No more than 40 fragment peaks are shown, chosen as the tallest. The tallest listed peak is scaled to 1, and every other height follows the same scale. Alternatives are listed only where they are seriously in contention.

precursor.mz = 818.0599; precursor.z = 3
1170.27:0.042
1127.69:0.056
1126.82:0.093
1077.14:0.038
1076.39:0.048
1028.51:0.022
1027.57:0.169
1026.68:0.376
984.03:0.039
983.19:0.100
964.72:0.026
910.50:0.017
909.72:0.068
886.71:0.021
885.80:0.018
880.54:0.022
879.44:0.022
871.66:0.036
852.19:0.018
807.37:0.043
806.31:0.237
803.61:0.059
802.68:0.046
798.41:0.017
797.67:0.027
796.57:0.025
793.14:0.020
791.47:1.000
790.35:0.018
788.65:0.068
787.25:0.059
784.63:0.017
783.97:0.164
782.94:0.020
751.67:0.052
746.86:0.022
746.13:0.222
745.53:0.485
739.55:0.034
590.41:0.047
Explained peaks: [(798.41, "y8"), (909.72, "y17^2+"), (983.19, "y18^2+ +F"), (1026.68, "y19^2+ +S"), (1126.82, "y21^2+ +TV"), (1170.27, "y22^2+ +S"), (879.44, "b8"), (745.53, "y21-H2O^3+")]
Matches:
- LSTVSFDEMLEMASLGAGVMHAR (prob. 90%)
Chemical formula: C104H170N28O34S3
Theoretical neutral mass: 2451.1596 Da
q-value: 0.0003

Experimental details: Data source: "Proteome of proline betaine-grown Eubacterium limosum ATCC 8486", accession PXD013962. The sample is from Eubacterium limosum. The sample: strain: ATCC 8486; material: cells; medium: defined medium with 50 mM proline betaine; treatment: growth substrate proline betaine. The protein sample was treated with trypsin for digestion. The instrument used was Orbitrap Fusion. MS2 resolution: low (0.5 m/z tolerance).